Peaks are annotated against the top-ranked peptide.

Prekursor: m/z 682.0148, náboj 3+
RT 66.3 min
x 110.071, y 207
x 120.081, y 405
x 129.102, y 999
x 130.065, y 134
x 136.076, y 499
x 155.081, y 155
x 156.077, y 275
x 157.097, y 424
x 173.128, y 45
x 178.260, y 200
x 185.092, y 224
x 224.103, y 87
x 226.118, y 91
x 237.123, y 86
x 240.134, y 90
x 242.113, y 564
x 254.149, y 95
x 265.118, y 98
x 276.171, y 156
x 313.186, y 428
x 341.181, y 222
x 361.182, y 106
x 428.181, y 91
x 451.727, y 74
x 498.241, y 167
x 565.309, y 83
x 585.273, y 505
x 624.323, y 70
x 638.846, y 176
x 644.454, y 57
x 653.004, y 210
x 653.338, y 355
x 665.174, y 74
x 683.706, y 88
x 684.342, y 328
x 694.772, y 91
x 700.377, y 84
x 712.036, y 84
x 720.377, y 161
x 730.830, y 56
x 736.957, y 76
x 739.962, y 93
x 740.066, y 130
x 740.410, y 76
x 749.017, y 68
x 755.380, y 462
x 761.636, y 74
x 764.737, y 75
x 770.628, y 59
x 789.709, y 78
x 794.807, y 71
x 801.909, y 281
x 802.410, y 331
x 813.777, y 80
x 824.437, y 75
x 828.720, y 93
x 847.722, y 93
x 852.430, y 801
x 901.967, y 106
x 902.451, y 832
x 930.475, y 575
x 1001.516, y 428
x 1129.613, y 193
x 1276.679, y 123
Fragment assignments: 361.182 y3 +GRE, 498.241 y4 +H, 585.273 y5 +S, 684.342 y6 +V, 755.380 y7 +A, 902.451 y8 +F, 451.727 y8++, 1001.516 y9 +V, 1129.613 y10 +K, 565.309 y10++, 1276.679 y11 +F, 638.846 y11++, 720.377 y12++ +Y, 801.909 y13++ +Y, 852.430 y14++ +T, 901.967 y15++ +V, 930.475 y16++ +G, 653.004 y17+++ +P, 185.092 b2 +SP, 242.113 b3 +G, 341.181 b4 +V, 224.103 b3-H2O, 157.097 a2, 313.186 a4, 155.081 int. PG, 237.123 int. TY-CO, 254.149 int. PGV, 265.118 int. TY, 276.171 int. FK, 428.181 int. TYY, 110.071 imm H, 120.081 imm F, 136.076 imm Y, 653.338 y17+++ 13C, 802.410 y13++ 13C
Peptide call: SPGVTYYFKVFAVSHGRE (confidence 0.99)
PTMs: none
Molecular formula: C96H138N24O26
Calculated monoisotopic mass: 2043.0214 Da
Precursor error: +0.6 ppm
Matched intensity: 74%
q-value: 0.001

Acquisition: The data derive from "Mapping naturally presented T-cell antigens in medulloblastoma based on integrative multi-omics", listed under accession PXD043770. Sample from Homo sapiens. The peptides were measured without protease digestion. Which instrument and fragmentation? Orbitrap Fusion Lumos and HCD.